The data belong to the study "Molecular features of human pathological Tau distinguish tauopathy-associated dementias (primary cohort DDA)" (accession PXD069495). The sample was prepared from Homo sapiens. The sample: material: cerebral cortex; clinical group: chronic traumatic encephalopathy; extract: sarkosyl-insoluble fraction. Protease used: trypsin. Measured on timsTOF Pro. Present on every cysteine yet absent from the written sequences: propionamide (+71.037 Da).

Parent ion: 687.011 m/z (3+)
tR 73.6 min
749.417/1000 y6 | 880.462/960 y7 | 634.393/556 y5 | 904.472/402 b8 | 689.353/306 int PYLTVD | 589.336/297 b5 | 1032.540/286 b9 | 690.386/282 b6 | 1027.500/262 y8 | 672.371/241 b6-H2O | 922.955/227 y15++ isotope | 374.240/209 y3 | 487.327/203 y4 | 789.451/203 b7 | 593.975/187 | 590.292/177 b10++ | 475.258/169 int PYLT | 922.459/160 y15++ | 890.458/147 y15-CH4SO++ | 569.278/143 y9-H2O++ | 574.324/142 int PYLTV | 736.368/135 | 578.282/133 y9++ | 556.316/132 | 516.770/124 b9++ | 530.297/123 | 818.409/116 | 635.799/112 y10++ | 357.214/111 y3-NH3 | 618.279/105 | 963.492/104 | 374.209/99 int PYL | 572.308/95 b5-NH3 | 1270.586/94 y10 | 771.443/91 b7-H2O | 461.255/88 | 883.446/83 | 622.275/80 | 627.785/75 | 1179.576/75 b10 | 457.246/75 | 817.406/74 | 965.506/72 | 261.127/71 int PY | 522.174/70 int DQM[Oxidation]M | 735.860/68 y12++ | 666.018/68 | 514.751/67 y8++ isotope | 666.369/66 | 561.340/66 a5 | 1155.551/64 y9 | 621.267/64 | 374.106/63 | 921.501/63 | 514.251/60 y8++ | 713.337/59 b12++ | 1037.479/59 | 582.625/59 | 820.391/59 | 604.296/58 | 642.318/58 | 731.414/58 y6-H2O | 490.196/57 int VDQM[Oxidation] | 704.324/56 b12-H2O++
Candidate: SKPYLTVDQM[Oxidation]MDFINLK (confidence 99%)
Mods: oxidation on M10 | Elemental formula: C92H147N21O28S2 | Matched intensity: 79% | From protein: 1-phosphatidylinositol 4,5-bisphosphate phosphodiesterase beta-1 (PLCB1, Q9NQ66) | Species: Homo sapiens | Precursor neutral mass: 2058.011 Da